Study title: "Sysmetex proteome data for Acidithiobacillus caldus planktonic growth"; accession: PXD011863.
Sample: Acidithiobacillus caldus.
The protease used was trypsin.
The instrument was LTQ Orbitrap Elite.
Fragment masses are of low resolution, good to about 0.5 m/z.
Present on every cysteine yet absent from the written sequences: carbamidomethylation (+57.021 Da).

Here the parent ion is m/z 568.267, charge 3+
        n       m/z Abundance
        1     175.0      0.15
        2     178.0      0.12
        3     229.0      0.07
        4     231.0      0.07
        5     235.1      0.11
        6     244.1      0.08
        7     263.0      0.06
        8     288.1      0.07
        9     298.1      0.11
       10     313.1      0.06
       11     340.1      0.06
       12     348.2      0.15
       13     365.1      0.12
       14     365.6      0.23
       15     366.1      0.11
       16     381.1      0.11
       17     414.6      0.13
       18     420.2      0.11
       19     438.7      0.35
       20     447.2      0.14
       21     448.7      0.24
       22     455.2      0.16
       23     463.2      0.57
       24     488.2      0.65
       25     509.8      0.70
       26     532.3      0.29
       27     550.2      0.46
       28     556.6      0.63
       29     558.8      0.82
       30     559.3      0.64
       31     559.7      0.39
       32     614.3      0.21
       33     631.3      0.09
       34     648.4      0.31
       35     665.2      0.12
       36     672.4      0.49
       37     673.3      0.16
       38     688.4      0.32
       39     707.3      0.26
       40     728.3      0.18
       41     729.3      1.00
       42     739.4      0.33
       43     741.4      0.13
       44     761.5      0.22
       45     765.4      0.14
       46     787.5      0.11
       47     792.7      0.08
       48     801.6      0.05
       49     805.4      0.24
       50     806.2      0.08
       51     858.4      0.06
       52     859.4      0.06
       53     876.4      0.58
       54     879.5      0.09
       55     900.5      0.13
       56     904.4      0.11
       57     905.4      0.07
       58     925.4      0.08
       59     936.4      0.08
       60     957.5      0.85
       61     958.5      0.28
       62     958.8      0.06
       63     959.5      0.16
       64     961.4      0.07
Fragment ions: 614.3 y5+; 728.3 y6+ +N; 414.6 y7++ +V; 648.4 b6+; 761.5 b7+ +L; 381.1 b7++; 876.4 b8+ +D; 438.7 b8++; 488.2 b9++ +V; 925.4 y8-NH3+; 532.3 b5-NH3+; 631.3 b6-NH3+; 858.4 b8-H2O+; 859.4 b8-NH3+
Top candidate: QHPDAVLDVNGYCSK (confidence 90%)
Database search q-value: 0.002
Observed mass: 1701.779 Da
Stretches of unproven order: Q1-V6, G11-K15